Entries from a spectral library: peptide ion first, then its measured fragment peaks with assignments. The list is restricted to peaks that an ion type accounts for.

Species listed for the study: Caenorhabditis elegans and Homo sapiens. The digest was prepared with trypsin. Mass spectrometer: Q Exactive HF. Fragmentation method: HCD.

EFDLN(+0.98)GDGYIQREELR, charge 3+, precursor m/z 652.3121
725.851 100 <y12++>
582.313 78 <y9++>
668.338 64 <y11++>
249.124 36 <a2>
288.203 33 <y2>
201.124 30 <int(DL-CO)>
259.108 29 <b2-H2O>
782.393 25 <y13++>
839.906 23 <y14++>
175.119 23 <y1>
374.135 22 <b3-H2O>
136.076 15 <imm Y>
229.118 15 <int(DL)>
717.339 13 <y12-NH3++>
214.155 13 <int(IQ-CO)>
242.149 10 <int(IQ)>
813.426 8 <y6-NH3>
639.820 8 <y10++>
716.844 7 <y12-H2O++>
926.506 6 <y7-NH3>
417.245 6 <y3>
392.144 5 <b3>
Reliability: very high